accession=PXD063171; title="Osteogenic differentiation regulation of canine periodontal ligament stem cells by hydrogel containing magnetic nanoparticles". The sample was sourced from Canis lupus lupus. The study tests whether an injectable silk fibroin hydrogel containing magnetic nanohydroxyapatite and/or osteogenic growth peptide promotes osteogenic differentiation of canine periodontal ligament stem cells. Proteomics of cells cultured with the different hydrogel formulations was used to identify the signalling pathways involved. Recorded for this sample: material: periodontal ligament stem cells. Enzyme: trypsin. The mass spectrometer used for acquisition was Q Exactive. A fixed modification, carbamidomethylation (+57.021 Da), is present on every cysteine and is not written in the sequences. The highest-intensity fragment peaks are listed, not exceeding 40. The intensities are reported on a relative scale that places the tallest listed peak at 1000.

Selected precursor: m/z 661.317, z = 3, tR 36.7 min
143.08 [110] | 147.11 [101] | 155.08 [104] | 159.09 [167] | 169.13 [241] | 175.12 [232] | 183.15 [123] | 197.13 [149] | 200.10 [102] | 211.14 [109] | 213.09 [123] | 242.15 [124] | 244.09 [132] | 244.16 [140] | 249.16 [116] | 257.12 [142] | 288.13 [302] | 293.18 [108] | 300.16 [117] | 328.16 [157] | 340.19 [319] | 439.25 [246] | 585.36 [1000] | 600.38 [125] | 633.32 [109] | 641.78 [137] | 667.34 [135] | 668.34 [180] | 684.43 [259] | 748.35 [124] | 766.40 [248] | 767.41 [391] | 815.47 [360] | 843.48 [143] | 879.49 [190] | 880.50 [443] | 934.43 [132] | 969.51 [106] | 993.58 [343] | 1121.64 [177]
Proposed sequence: AANDAGYFNNEMVPIEVK (high, 90%)
Molecular formula: C87H132N22O29S; Intensity explained: 34%; Bond coverage: 6 of 17; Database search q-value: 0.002; Measured neutral mass: 1980.929 Da
Peak labels: 585.36 y5; 815.47 y7; 340.19 internal PIE; 684.43 y6; 439.25 internal VPIE; 257.12 b3; 244.09 internal DAG; 143.08 b2; 293.18 y5^2+; 147.11 y1
Another precursor seems to contribute: GAAGALLVYDITR (2+, m/z 660.37): 175.12 y1; 200.10 b3; 328.16 b5; 667.34 y5; 766.40 y6; 879.49 y7